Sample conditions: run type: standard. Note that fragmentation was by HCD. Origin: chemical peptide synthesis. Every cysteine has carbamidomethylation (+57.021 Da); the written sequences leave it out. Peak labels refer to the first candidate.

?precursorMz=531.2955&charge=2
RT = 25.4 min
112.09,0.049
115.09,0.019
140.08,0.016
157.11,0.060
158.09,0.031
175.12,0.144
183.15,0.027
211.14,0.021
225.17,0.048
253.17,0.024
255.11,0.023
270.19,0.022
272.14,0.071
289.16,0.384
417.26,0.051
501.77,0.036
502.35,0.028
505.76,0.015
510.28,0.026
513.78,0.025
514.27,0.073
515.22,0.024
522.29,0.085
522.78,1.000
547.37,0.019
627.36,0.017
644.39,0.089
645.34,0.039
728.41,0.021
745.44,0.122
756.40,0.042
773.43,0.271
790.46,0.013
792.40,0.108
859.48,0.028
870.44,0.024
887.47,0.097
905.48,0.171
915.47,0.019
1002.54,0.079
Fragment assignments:
* 522.78 = precursor-NH3++
* 289.16 = y2
* 773.43 = b6
* 905.48 = y7
* 175.12 = y1
* 745.44 = a6
* 792.40 = y6
* 887.47 = b7
* 644.39 = b5
* 522.29 = precursor-H2O++
* 272.14 = y2-NH3
* 157.11 = y1-H2O
* 417.26 = b3
* 112.09 = imm(R-NH3)
* 756.40 = b6-NH3
* 645.34 = y5
* 158.09 = y1-NH3
* 859.48 = a7
* 253.17 = b2-NH3
* 870.44 = b7-NH3
* 515.22 = y4-NH3
* 270.19 = b2
* 627.36 = b5-NH3
First choice: RLFLNENR [0.99]
Mods: none
Formula: C46H76N16O13
Theoretical neutral mass: 1060.5778 Da
Matched intensity: 85%
Bonds covered: 6 of 7
Stretches of unproven order: L4-N5